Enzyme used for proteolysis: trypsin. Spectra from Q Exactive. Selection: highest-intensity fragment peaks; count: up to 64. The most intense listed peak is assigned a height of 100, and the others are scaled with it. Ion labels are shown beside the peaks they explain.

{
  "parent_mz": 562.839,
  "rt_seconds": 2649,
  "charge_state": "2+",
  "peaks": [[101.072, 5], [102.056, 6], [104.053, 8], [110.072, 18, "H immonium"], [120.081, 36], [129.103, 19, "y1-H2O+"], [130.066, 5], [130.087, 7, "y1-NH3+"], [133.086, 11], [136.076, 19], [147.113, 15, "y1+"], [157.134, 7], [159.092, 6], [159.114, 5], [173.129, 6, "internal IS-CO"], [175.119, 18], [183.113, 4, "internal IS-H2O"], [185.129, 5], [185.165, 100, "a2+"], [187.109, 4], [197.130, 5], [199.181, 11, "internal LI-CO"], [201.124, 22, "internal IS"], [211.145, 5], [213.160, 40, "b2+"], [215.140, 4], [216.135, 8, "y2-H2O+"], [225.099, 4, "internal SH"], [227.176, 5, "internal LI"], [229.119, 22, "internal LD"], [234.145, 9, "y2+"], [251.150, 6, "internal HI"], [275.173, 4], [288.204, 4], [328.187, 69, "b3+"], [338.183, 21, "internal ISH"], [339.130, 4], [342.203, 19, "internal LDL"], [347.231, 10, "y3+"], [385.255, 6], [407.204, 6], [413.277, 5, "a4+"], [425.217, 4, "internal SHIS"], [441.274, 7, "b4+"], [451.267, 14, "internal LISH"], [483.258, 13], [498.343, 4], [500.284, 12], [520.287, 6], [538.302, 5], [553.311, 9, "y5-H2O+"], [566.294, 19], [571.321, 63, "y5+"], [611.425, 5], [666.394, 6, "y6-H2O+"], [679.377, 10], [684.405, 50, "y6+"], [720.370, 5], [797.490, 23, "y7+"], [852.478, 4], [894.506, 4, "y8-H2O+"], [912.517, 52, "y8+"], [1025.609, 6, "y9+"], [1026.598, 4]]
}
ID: VLDLISHISK
Confidence in the match: 99%
Monoisotopic mass: 1123.6601 Da; Share of listed intensity explained: 72%; Observed mass: 1123.663 Da; Residues the ladder does not order: S6-H7